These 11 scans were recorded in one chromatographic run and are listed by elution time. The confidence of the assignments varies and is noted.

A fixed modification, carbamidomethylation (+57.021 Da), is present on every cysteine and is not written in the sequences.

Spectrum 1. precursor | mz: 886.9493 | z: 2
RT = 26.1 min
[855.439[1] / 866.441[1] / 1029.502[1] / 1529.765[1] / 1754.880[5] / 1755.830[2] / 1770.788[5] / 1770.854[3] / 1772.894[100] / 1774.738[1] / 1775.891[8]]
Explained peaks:
  866.441 y8
  1029.502 y9 +Y
  1772.894 precursor
Proposed sequence: NSSQKAKYTLFDASGR
Certainty: 0.60

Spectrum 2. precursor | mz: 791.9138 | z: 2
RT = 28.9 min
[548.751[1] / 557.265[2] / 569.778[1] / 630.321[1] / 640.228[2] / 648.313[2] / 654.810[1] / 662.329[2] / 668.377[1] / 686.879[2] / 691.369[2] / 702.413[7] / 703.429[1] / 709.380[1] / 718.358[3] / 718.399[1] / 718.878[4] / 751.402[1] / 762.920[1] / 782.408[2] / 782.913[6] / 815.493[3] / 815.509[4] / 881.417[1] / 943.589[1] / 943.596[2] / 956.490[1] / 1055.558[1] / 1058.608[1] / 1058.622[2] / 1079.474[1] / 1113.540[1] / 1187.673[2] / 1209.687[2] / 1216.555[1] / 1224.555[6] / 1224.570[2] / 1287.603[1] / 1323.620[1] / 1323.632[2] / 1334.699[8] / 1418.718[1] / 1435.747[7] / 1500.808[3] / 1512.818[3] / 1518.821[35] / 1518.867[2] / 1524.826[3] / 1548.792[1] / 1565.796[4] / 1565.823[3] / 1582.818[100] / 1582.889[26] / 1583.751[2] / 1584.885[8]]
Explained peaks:
  702.413 y6
  815.493 y7 +L
  943.596 y8 +K
  1058.622 y9 +D
  1187.673 y10 +E
  1334.699 y11 +M[Oxidation]
  1435.747 y12 +T
  640.228 b5
  881.417 b7 +KL
  548.751 b9++ +SQ
  1224.555 b10 +Q
  1323.620 b11 +V
  709.380 y12-H2O++
  1079.474 b9-NH3
  1418.718 b12-H2O
  782.913 precursor-H2O++
  1582.818 precursor
Proposed sequence: FTM[Oxidation]EDKLSQQVIK
Certainty: 0.99
Mods: oxidation on M3; Theoretical neutral mass: 1581.8072 Da; Error: +3.7 ppm; From protein: Valine--tRNA ligase (valS, A0A3M7L923); Position in protein: 143-155

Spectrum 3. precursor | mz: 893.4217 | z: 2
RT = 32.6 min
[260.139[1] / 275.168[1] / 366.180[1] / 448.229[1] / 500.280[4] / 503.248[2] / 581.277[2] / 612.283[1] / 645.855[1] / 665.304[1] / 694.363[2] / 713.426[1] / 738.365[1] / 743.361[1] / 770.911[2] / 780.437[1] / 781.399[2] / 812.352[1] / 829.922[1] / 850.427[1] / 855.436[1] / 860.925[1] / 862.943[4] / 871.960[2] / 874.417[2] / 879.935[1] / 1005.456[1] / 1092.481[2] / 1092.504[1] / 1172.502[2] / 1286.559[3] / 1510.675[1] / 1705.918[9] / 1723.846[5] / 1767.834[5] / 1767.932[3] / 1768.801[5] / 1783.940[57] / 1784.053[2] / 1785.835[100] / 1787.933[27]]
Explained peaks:
  275.168 y2 +QK
  500.280 y4 +PQ
  743.361 y6 +EN
  874.417 y7 +M
  1005.456 y8 +M
  1092.481 y9 +S
  260.139 b2 +KM
  581.277 b5 +AYS
  694.363 b6 +L
  781.399 b7 +S
  1172.502 b10 +MME
  1286.559 b11 +N
  1785.835 precursor
Proposed sequence: KMAYSLSMMENPQQK
Certainty: 0.90
Mods: none; Theoretical neutral mass: 1784.8259 Da; Error: +1.6 ppm

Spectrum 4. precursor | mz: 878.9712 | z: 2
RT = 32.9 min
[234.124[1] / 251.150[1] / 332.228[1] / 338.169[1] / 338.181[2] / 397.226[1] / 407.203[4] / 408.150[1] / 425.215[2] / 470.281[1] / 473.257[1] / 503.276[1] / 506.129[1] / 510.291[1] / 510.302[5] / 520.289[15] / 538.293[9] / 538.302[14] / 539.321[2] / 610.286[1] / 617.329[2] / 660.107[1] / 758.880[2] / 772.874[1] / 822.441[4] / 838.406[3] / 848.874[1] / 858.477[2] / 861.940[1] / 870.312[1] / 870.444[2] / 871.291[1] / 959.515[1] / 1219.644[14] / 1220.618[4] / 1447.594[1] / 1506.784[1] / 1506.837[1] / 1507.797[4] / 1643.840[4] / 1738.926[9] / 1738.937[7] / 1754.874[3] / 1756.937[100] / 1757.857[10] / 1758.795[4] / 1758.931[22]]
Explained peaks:
  617.329 y6
  858.477 y8 +QL
  959.515 y9 +T
  1219.644 y11 +PY
  1506.784 y14 +SSI
  1643.840 y15 +H
  822.441 y15++
  251.150 b2 +IH
  338.181 b3 +S
  425.215 b4 +S
  538.302 b5 +I
  407.203 b4-H2O
  520.289 b5-H2O
  510.302 a5
  870.444 precursor-NH3++
  1756.937 precursor
Proposed sequence: IHSSIPYTQLTVNGAR
Certainty: 0.99
Mods: none; Theoretical neutral mass: 1755.9268 Da; Error: +0.6 ppm; From protein: T9SS C-terminal target domain-containing protein (D1632_17695, A0A3M7L838); Position in protein: 162-177

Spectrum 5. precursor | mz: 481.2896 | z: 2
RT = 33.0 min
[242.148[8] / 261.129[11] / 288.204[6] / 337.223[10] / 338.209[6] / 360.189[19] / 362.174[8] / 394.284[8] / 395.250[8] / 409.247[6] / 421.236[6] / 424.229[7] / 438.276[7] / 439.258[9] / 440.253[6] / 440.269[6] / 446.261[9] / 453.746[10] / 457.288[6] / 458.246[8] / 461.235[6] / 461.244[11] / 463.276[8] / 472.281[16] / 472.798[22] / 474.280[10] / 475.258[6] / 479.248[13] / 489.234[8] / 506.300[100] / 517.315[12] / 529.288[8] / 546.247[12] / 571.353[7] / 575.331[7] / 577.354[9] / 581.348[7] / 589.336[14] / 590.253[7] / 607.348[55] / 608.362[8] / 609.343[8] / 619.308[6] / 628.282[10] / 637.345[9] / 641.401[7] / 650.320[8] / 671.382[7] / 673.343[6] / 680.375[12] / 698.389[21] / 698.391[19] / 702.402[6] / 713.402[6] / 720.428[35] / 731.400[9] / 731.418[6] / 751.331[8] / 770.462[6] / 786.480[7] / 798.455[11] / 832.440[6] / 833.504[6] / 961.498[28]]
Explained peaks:
  409.247 y3 +YVK
  506.300 y4 +P
  607.348 y5 +T
  720.428 y6 +L
  833.504 y7 +L
  242.148 b2 +QL
  589.336 y5-H2O
  337.223 b3-H2O
  338.209 b3-NH3
  438.276 b4-H2O
  439.258 b4-NH3
  698.389 b6-H2O
  798.455 b7-NH3
  472.281 precursor-H2O++
  362.174 int. TPY
  475.258 int. LTPY
Proposed sequence: QLLTPYVK
Certainty: 0.99
Mods: none; Theoretical neutral mass: 960.5644 Da; Error: +0.2 ppm

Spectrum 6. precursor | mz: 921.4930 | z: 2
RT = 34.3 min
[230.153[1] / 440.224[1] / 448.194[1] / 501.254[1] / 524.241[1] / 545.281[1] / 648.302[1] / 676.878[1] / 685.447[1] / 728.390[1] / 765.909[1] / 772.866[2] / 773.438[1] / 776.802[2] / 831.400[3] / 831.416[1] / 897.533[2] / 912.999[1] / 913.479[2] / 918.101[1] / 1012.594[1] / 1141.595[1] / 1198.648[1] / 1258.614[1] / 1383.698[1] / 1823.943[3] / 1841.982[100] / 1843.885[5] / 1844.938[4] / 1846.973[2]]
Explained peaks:
  897.533 y8
  831.400 b8
  1383.698 b13
  1841.982 precursor
Proposed sequence: MKGLQSGENPDLIVNVK
Certainty: 0.60

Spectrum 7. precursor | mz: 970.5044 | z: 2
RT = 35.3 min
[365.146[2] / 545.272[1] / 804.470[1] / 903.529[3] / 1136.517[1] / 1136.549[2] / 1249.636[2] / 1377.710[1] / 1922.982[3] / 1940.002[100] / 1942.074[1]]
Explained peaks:
  1136.549 y11
  1377.710 y13 +KI
  365.146 b3 +NSY
  804.470 b7
  903.529 b8 +V
  1249.636 b12
  545.272 b5-H2O
  1940.002 precursor
Proposed sequence: NSYVVKIVSDSGETVNTK
Certainty: 0.90
Mods: none; Theoretical neutral mass: 1938.9898 Da; Error: +2.3 ppm

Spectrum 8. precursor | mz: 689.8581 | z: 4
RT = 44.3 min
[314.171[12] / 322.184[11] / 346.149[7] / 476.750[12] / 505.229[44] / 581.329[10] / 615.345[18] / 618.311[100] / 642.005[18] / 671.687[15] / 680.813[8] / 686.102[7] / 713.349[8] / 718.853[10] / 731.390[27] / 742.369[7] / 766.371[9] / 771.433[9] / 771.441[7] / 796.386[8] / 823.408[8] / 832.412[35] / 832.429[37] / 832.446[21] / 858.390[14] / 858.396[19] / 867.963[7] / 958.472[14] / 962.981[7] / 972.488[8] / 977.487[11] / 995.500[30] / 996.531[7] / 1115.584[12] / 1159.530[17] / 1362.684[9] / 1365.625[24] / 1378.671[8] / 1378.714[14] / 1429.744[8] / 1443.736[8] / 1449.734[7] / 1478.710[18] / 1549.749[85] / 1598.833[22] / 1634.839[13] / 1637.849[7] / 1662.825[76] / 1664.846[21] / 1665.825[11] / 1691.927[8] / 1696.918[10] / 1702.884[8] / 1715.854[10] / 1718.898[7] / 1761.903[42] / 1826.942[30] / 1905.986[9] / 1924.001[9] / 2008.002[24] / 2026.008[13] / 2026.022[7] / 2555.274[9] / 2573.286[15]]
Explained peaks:
  505.229 y5
  618.311 y6 +I
  731.390 y7 +I
  832.446 y8 +T
  995.500 y9 +Y
  1449.734 y13
  314.171 b3 +AIE
  1549.749 b14
  1662.825 b15 +L
  1761.903 b16 +V
  962.981 b17++ +Y
  2026.008 b18 +T
  977.487 y9-H2O
  2555.274 y23-NH3
  766.371 b14-H2O++
  1598.833 b15-CH4SO
  823.408 b15-NH3++
  2008.002 b18-H2O
  1634.839 a15
Proposed sequence: AIELKPDM[Oxidation]ANAHQNLVYTIIGDDAK
Certainty: 0.90
Mods: oxidation on M8; Theoretical neutral mass: 2755.3851 Da; Error: +6.6 ppm

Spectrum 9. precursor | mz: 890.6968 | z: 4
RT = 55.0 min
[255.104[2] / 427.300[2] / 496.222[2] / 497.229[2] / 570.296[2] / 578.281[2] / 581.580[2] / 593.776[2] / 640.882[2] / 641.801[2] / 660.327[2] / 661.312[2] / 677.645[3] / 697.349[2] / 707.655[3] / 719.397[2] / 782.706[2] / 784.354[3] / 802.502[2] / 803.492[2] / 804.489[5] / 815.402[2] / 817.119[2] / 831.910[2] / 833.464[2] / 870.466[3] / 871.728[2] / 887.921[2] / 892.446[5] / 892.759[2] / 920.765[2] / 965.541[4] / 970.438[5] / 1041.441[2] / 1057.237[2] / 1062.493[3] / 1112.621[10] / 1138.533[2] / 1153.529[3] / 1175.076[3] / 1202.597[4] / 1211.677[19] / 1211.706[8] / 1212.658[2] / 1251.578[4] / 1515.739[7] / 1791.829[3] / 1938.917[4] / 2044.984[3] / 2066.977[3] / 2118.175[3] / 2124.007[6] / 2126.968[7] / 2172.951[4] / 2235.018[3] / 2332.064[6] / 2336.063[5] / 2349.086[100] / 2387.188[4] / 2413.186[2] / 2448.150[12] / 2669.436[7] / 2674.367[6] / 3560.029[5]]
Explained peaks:
  1202.597 y10
  1791.829 y16
  1938.917 y17 +F
  2066.977 y18 +Q
  2124.007 y19 +G
  1062.493 y19++
  2349.086 y21 +PQ
  2448.150 y22 +V
  802.502 b7
  965.541 b8 +Y
  1112.621 b9 +F
  1211.677 b10 +V
  887.921 y16-NH3++
  2235.018 y20-NH3
  2332.064 y21-NH3
  496.222 int. ANYF
Proposed sequence: KLVIYANYFVPQGQFTDDSGNPHIKEEFVGF
Certainty: 0.90
Mods: none; Theoretical neutral mass: 3558.7460 Da; Error: +3.4 ppm; From protein: DUF4843 domain-containing protein (D1632_03605, A0A3M7LHJ0); Position in protein: 244-274

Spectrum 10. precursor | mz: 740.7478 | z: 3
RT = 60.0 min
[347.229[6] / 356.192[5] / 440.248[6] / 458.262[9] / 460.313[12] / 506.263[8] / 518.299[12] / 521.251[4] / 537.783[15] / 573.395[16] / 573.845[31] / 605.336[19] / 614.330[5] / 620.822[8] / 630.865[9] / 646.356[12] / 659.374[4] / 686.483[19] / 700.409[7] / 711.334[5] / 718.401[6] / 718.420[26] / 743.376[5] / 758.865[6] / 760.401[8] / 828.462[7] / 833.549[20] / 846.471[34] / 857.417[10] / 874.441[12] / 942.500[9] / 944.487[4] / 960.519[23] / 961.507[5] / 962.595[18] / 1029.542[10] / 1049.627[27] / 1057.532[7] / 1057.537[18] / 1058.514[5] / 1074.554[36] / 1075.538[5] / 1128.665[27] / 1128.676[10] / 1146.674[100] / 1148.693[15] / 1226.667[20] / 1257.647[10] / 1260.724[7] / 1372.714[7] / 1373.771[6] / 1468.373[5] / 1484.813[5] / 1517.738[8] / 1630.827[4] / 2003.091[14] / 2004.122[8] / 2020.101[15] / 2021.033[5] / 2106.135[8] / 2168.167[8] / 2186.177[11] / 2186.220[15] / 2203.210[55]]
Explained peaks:
  347.229 y3 +SIK
  460.313 y4 +L
  573.395 y5 +L
  686.483 y6 +I
  833.549 y7 +F
  962.595 y8 +E
  1049.627 y9 +S
  1146.674 y10 +P
  573.845 y10++
  1260.724 y11 +N
  630.865 y11++
  2020.101 y17
  458.262 b4
  605.336 b5 +F
  718.420 b6 +L
  846.471 b7 +Q
  960.519 b8 +N
  1074.554 b9 +N
  537.783 b9++
  1128.665 y10-H2O
  1484.813 y13-H2O
  2003.091 y17-NH3
  440.248 b4-H2O
  700.409 b6-H2O
  828.462 b7-H2O
  942.500 b8-H2O
  1057.532 b9-NH3
  620.822 b11-H2O++
  1517.738 b13-NH3
  758.865 b13-H2O++
  1630.827 b14-NH3
  356.192 int. LQN
  518.299 int. IKEF
Proposed sequence: SIKEFLQNNPSEFILLSIK
Certainty: 0.99
Mods: none; Theoretical neutral mass: 2219.2202 Da; Error: +0.6 ppm

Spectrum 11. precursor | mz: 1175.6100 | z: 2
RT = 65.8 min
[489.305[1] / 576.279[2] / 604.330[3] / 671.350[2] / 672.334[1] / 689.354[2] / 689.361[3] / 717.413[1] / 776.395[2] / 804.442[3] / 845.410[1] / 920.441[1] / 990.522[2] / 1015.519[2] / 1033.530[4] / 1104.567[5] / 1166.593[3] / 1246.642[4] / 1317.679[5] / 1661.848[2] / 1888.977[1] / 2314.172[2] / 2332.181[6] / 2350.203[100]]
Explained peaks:
  489.305 y5
  604.330 y6 +D
  717.413 y7 +I
  804.442 y8 +S
  990.522 y9 +W
  1317.679 y13
  1661.848 y17
  1888.977 y19 +NI
  576.279 b5
  689.361 b6 +I
  776.395 b7 +S
  920.441 b9 +SG
  1033.530 b10 +I
  1104.567 b11 +A
  1246.642 b13 +AA
  671.350 b6-H2O
  672.334 b6-NH3
  845.410 b8-H2O
  1015.519 b10-H2O
  1166.593 precursor-H2O++
  2350.203 precursor
Proposed sequence: FNSINISSGIAAANWSIDTGALK
Certainty: 0.99
Mods: none; Theoretical neutral mass: 2349.1965 Da; Error: +3.8 ppm; From protein: T9SS C-terminal target domain-containing protein (D1632_04965, A0A3M7LFJ5); Position in protein: 45-67

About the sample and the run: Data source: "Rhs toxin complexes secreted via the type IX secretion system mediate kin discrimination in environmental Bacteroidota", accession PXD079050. Taxonomy: Chryseobacterium nematophagum. The sample: material: culture supernatant (secreted proteins); genotype: wild type; time: overnight culture; extract: TCA precipitation. Enzyme: trypsin. Note that the instrument was timsTOF HT.